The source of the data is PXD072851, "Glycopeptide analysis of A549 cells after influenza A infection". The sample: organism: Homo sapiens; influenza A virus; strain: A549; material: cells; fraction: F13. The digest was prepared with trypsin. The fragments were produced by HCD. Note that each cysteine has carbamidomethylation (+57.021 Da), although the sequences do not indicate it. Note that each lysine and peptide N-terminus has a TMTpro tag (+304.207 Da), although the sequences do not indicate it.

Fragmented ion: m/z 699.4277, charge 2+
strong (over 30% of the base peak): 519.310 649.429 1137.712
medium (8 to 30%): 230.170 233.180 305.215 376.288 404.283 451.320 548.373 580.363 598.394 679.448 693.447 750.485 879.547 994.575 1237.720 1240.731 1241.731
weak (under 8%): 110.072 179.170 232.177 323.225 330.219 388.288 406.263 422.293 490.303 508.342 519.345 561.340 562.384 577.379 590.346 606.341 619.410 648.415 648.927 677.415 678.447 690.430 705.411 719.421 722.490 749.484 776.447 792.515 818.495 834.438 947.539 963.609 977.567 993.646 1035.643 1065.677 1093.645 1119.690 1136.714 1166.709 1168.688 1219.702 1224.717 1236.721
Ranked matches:
* VDSVIEK | 99%
Mods: only the fixed ones
Elemental formula: C50[13C]14H110N10[15N]4O19
Monoisotopic mass: 1396.8423 Da
Explained intensity: 32%
Bond coverage: 6 of 6
Protein match: Hemagglutinin (HA, A0A3B1EIM1)
Protein positions: 396-402
Protein's organism: Influenza A
Neutral mass: 1396.841 Da
Peak assignments: 451.320 (y1 +K), 580.363 (y2 +E), 693.447 (y3 +I), 792.515 (y4 +V), 879.547 (y5 +S), 994.575 (y6 +D), 404.283 (b1 +V), 519.310 (b2 +D), 606.341 (b3 +S), 705.411 (b4 +V), 818.495 (b5 +I), 947.539 (b6 +E), 376.288 (a1), 677.415 (a4), 690.430 (p-H2O++), 305.215 (whole tag)